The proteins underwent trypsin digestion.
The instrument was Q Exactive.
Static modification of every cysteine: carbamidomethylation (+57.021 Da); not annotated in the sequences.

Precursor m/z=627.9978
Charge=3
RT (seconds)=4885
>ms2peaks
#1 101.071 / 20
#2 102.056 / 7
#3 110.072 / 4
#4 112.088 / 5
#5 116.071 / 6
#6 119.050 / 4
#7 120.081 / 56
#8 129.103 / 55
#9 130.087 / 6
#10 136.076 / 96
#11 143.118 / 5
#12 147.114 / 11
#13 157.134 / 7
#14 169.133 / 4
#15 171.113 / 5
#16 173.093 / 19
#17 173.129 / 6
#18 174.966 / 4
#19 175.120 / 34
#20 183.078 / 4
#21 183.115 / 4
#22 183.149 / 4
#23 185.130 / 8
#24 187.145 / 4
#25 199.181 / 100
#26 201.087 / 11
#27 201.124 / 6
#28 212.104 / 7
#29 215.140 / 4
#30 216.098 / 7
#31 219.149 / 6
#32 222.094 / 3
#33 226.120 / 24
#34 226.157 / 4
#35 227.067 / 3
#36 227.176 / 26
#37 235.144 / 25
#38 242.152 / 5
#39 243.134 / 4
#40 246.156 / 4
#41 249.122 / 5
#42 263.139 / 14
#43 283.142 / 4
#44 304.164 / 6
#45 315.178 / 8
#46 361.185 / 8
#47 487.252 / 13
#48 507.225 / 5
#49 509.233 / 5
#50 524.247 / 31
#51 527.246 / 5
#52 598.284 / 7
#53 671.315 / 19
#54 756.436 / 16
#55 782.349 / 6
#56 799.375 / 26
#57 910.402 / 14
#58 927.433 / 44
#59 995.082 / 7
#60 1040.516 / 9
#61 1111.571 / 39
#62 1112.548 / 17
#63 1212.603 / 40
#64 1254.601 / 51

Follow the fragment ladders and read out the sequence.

The precursor appears at m/z 627.9978 with charge 3+; its neutral mass is 1880.972 Da.

y-ion series, C-terminus onward, starting at 19.018 (water plus a proton):
y1 175.120: +156.102 = R
y2 304.164: +129.044 = E
y3 361.185: +57.021 = G
y4 524.247: +163.062 = Y
y5 671.315: +147.068 = F
y6 799.375: +128.060 = Q
y7 927.433: +128.058 = Q
y8 1040.516: +113.083 = L/I
y9 1111.571: +71.055 = A
y10 1212.603: +101.032 = T
Mass difference, last y ion to MH+: 669.38 = an unread stretch

From these steps alone: <669.38>TALQQFYGER. I and L are not distinguished.

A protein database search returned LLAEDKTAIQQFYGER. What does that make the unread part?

- LLAEDK: calculated 669.370, observed 669.38
Total: 1880.963 Da calculated, 1880.972 Da from the precursor.

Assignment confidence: almost certain
Annotation: imm(Q) at 101.071, imm(E) at 102.056, imm(R-NH3) at 112.088, imm(F) at 120.081, imm(Y) at 136.076, int LA-CO at 157.134, int TA at 173.093, y(1) at 175.120, int AE-H2O at 183.078, int LA at 185.130, a(2) at 199.181, int AE at 201.087, b(2) at 227.176, int IQ at 242.152, y(2) at 304.164, y(3) at 361.185, y(4)-NH3 at 507.225, y(4) at 524.247, y(10)-NH3++ at 598.284, y(5) at 671.315, y(6)-NH3 at 782.349, y(6) at 799.375, y(7)-NH3 at 910.402, y(7) at 927.433, y(8) at 1040.516, y(9) at 1111.571, y(10) at 1212.603